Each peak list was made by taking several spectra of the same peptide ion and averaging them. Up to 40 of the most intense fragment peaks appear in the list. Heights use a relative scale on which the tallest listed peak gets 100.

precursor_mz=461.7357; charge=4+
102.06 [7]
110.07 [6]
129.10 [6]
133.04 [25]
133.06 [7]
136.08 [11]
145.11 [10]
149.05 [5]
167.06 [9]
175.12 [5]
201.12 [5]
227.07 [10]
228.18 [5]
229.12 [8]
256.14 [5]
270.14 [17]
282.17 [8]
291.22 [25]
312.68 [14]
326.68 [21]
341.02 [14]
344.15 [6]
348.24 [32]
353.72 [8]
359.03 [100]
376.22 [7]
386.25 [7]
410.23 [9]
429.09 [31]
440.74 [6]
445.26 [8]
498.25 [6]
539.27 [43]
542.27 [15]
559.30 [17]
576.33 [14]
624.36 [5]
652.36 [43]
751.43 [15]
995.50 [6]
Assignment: [iTRAQ4plex]-HQEIVEDC[Carbamidomethyl]INNGK[iTRAQ4plex]
How sure: 99%
Modifications: an iTRAQ 4-plex tag on the N-terminus, carbamidomethylation on C8 and an iTRAQ 4-plex tag on K13; Formula: C71[13C]6H126N22[15N]2O26S; Matched intensity: 58%; Bonds covered: 10 of 12; Residues the ladder does not order: C8-I9
Fragment assignments: imm E at 102.06, imm H at 110.07, imm C(cam) at 133.04, tag ion at 145.11, internal-VE-CO at 201.12, internal-VE at 229.12, b3++ at 270.14, b1+ at 282.17, y1+ at 291.22, b4++ at 326.68, internal-VED at 344.15, y2+ at 348.24, b5++ at 376.22, b2+ at 410.23, b6++ at 440.74, y3-NH3+ at 445.26, b7++ at 498.25, b3+ at 539.27, y4-NH3+ at 559.30, y4+ at 576.33, a4+ at 624.36, b4+ at 652.36, b5+ at 751.43, b7+ at 995.50

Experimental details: The sample was sourced from Plasmodium falciparum. Fragmentation mode: HCD.